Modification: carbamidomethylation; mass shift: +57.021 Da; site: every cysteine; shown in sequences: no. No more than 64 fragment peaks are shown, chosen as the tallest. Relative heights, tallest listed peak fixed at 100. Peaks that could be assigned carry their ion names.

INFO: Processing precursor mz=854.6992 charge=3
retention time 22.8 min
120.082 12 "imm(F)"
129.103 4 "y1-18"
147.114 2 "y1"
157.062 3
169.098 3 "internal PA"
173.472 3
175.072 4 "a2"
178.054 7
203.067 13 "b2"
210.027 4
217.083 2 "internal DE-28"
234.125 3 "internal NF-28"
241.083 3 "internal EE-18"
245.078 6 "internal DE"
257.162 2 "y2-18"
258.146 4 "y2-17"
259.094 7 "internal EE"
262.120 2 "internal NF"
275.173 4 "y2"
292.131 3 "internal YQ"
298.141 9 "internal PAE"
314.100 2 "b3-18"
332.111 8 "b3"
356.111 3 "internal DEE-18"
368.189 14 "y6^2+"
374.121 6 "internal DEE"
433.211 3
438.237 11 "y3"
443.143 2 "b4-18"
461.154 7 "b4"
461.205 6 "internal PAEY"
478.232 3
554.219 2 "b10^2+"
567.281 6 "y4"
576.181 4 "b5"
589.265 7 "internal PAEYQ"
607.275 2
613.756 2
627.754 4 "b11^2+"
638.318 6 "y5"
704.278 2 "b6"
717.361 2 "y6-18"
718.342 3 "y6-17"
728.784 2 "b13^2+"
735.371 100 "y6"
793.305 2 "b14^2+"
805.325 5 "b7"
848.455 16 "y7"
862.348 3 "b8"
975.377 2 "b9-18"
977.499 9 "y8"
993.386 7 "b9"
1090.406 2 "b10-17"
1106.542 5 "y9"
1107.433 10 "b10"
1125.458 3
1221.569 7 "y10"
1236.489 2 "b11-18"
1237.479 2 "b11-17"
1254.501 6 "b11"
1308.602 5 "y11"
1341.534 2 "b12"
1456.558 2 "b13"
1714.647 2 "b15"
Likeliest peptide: SDEEDKTGMNFSDEEIPAEYQK
How sure: confident, 99%
Modified residues: none
Monoisotopic mass: 2561.0752 Da
Precursor error: +0.2 ppm
Bonds covered: 20 of 21
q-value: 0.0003
Organism: Kuenenia stuttgartiensis
Cleavage: one end was not made by the enzyme

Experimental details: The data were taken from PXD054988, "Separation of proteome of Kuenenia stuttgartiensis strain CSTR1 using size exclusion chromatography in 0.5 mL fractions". The sample was prepared from Candidatus Kuenenia stuttgartensis. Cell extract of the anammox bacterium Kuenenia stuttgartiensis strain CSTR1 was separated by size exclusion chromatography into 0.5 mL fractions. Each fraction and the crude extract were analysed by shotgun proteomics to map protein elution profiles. Sample conditions: run type: fraction series; strain: CSTR1; material: cell extract; extract: size exclusion fraction F17 (0.5 mL); fraction: F17. Digestion protease: trypsin. Tandem mass spectra were obtained on Orbitrap Fusion by means of HCD fragmentation.